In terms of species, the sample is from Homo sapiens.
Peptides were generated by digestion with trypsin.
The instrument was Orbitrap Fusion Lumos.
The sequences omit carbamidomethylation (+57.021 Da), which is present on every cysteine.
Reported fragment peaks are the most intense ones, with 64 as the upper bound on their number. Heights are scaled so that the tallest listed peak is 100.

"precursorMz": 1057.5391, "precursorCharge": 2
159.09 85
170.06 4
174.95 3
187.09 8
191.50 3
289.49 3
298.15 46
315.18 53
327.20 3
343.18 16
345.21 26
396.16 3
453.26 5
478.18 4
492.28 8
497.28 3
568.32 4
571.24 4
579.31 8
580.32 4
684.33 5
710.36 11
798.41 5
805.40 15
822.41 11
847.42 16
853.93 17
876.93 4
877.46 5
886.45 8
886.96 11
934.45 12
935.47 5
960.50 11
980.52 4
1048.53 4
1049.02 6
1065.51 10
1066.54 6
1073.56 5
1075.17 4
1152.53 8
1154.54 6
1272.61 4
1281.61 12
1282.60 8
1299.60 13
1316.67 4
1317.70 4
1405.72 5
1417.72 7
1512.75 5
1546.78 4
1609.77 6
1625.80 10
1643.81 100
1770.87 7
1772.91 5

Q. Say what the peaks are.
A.
1643.81,y14
159.09,imm. W
315.18,a3
345.21,y3
343.18,b3
847.42,y7
710.36,y6
960.50,y8
822.41,y14²⁺
886.96,y15²⁺ M+1
1625.80,y14-H2O
579.31,y5
886.45,y15²⁺
492.28,y4
1417.72,y12
1049.02,precursor-NH3²⁺
453.26,b4-H2O
877.46,y15-H2O²⁺
798.41,b7
876.93,b15-NH3²⁺
568.32,b5
571.24,int(PETNE)
1316.67,y11
1048.53,precursor-H2O²⁺
327.20,y3-H2O

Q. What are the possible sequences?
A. GVWKPETNEILHMSFPTK, probability 0.99

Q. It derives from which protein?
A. Trimeric intracellular cation channel type A (TMEM38A, Q9H6F2), residues 171 to 188.

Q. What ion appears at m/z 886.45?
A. The signal at m/z 886.45 corresponds to y15²⁺, namely the last 15 residues (KPETNEILHMSFPTK), charge 2+.

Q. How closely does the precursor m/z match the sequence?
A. Compared with the calculated m/z (1057.5406), the error amounts to -1.4 ppm.